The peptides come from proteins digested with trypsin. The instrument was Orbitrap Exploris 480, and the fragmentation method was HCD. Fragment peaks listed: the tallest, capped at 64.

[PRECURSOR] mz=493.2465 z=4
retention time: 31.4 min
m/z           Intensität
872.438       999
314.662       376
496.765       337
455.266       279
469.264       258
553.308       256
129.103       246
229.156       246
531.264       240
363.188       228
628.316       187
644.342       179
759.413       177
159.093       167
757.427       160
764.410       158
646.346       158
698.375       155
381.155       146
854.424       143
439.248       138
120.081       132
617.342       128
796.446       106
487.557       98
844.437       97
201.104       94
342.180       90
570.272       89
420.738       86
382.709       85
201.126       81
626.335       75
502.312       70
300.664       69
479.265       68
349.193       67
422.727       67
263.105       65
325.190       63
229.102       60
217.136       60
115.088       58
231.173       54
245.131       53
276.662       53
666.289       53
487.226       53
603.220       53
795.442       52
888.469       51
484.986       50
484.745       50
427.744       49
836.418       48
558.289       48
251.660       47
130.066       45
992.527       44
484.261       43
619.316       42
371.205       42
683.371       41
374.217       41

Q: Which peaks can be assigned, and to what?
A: [(374.217, "y3 +QAR"), (502.312, "y4 +K"), (251.660, "y4++"), (617.342, "y5 +D"), (764.410, "y6 +F"), (382.709, "y6++"), (439.248, "y7++ +L"), (992.527, "y8 +D"), (496.765, "y8++"), (553.308, "y9++ +L"), (646.346, "y10++ +W"), (836.418, "y13++ +HNE"), (619.316, "y15+++ +PS"), (300.664, "y5-NH3++"), (381.155, "HNE internal"), (120.081, "imm F"), (159.093, "imm W")]

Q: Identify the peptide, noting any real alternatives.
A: {"NPSHNEWLDLFDKQAR": "high, 99%"}

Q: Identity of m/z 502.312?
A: The peak at m/z 502.312 belongs to y4, i.e. the last 4 residues (KQAR), charge 1+.

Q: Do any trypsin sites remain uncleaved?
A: The enzyme failed to cut after K13, giving a count of 1.

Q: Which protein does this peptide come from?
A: DUF262 domain-containing protein (SAMN02745219_00395, A0A1M6BD35, Desulfofundulus thermosubterraneus), residues 475 to 490.